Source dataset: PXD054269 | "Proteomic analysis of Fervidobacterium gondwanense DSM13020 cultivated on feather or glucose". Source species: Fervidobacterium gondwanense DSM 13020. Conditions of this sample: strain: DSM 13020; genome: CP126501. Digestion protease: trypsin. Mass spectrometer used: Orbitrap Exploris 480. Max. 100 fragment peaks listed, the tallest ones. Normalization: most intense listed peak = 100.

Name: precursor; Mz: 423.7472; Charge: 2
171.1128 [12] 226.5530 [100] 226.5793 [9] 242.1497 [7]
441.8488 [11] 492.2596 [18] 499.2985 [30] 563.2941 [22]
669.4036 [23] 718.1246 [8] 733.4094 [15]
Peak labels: 171.1128 b2+; 242.1497 internal-GIA; 492.2596 y4+; 499.2985 y5-CH4SO+; 563.2941 y5+; 669.4036 y7-CH4SO+; 733.4094 y7+
Best hit: LGIAAVM[+15.9949]R 99%
Modifications: oxidation on M7 | Elemental formula: C36H67N11O10S | Calculated mass: 845.4793 Da | Precursor neutral mass: 845.480 Da